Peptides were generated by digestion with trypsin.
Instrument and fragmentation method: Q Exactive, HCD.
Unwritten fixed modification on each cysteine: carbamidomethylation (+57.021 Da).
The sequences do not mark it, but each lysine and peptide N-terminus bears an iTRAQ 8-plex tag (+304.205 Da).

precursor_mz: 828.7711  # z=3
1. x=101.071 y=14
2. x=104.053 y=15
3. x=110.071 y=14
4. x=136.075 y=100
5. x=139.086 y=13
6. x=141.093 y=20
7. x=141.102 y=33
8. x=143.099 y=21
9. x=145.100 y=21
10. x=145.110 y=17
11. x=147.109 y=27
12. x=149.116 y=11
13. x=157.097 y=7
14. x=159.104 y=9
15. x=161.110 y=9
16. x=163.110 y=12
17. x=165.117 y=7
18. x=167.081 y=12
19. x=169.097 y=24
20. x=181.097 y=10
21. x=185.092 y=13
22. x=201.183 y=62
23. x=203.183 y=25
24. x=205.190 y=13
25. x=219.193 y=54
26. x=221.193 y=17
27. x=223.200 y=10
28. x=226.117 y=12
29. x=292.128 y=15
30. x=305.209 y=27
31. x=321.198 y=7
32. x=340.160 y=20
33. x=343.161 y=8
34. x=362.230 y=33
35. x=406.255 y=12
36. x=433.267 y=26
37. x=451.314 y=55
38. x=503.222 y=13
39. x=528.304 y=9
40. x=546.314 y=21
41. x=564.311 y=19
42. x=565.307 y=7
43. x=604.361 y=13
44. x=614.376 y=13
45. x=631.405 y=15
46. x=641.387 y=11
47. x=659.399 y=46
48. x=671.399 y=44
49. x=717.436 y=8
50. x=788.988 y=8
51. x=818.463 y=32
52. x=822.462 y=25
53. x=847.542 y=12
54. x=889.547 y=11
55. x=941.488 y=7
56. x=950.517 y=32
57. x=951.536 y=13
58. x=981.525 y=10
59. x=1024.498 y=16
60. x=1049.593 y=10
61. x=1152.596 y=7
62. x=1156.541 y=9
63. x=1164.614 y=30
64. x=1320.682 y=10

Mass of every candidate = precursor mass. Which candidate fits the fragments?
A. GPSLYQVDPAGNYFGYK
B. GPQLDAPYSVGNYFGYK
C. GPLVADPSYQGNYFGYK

A, which is GPSLYQVDPAGNYFGYK. Ion matches (b and y): 14 for A, 7 for B and 7 for C.

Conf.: 99%
Peak assignments:
m/z 101.071: immonium Q
m/z 136.075: immonium Y
m/z 226.117: int(PAG)
m/z 305.209: intact tag
m/z 340.160: int(PAGN)
m/z 343.161: int(QVD)
m/z 362.230: b1
m/z 451.314: y1
m/z 503.222: int(PAGNY)
m/z 528.304: b3-18
m/z 546.314: b3
m/z 614.376: y2
m/z 631.405: a4
m/z 641.387: b4-18
m/z 659.399: b4
m/z 671.399: y3
m/z 818.463: y4
m/z 822.462: b5
m/z 950.517: b6
m/z 981.525: y5
m/z 1049.593: b7
m/z 1152.596: y7
m/z 1164.614: b8
m/z 1320.682: y9